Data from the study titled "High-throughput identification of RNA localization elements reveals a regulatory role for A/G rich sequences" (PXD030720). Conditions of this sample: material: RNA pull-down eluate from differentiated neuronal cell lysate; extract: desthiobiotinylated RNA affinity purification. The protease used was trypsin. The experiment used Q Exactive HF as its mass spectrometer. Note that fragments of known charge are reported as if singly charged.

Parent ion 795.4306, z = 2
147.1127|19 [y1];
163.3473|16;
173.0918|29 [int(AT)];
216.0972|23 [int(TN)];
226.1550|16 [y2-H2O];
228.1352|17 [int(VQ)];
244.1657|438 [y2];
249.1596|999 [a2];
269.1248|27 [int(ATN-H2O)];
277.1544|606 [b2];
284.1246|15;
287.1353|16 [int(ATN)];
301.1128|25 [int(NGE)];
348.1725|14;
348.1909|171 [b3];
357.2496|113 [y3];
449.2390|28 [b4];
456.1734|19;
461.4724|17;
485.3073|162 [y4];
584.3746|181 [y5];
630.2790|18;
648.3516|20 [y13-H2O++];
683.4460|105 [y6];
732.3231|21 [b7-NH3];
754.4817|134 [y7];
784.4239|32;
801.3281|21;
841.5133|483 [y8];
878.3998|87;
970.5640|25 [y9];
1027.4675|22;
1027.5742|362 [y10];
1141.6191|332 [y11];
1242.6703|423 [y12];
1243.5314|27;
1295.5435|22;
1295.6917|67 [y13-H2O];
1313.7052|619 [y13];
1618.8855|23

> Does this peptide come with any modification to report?
Modifications to report: none.

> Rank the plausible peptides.
YIATNGESAVVQLPK
Chance of being right: 0.99